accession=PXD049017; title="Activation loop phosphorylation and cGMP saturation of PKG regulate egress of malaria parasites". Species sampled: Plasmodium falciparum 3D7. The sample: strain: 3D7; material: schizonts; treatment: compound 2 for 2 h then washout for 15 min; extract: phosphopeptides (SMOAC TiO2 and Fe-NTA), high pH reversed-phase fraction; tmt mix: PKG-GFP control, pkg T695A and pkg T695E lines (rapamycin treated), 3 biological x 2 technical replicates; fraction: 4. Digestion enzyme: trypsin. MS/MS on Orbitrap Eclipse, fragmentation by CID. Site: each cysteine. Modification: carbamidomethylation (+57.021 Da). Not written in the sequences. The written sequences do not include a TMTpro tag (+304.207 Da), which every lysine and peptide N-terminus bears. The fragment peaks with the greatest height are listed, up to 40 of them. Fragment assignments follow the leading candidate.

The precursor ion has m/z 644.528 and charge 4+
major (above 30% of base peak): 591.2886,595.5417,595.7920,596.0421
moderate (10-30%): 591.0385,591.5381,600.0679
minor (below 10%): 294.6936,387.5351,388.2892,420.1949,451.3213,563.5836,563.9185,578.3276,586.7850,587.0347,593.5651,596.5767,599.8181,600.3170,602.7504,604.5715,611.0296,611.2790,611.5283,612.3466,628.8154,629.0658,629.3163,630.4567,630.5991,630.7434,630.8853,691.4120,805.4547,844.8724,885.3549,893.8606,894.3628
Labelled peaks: 451.3213 -> y1 | 294.6936 -> y2(2+) | 420.1949 -> y7(3+) | 578.3276 -> b2 | 691.4120 -> b3 | 805.4547 -> b4 | 893.8606 -> y12-98(2+) | 894.3628 -> y12-98(2+) iso1
Suggested sequence: SWINS(ph)DDDHHNS(ph)DHK
Match confidence: very likely, 90%
Molecular formula: C90[13C]14H155N27[15N]4O41P2
Calculated mass: 2574.0823 Da
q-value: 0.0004
Protein's organism: Plasmodium falciparum